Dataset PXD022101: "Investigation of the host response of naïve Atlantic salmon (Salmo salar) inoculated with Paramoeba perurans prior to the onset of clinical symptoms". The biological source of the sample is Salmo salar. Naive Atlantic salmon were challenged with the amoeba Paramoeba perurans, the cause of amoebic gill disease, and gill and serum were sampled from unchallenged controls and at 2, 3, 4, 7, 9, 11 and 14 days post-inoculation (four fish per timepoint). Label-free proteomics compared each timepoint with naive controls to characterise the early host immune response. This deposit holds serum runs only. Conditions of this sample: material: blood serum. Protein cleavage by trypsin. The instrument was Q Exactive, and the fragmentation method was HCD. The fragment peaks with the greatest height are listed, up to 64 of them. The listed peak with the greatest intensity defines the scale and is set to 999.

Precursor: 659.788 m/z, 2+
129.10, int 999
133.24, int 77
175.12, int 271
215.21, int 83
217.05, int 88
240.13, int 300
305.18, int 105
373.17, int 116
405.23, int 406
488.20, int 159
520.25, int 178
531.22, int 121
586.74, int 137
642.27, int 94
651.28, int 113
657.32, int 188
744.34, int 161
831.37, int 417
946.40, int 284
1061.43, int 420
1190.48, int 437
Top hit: KEDDSSHDMVR
Match probability: 0.99
Modifications: none
Explained intensity: 72%
Organism: Salmo salar
Order not shown by the fragments: M9-V10
Interpreted peaks: y1+ = 175.12 | y3+ = 405.23 | y4+ = 520.25 | y5+ = 657.32 | y6+ = 744.34 | y7+ = 831.37 | y8+ = 946.40 | y9+ = 1061.43 | y9++ = 531.22 | y10+ = 1190.48 | b3+ = 373.17 | b4+ = 488.20 | y10-H2O++ = 586.74 | b2-H2O+ = 240.13 | precursor-NH3++ = 651.28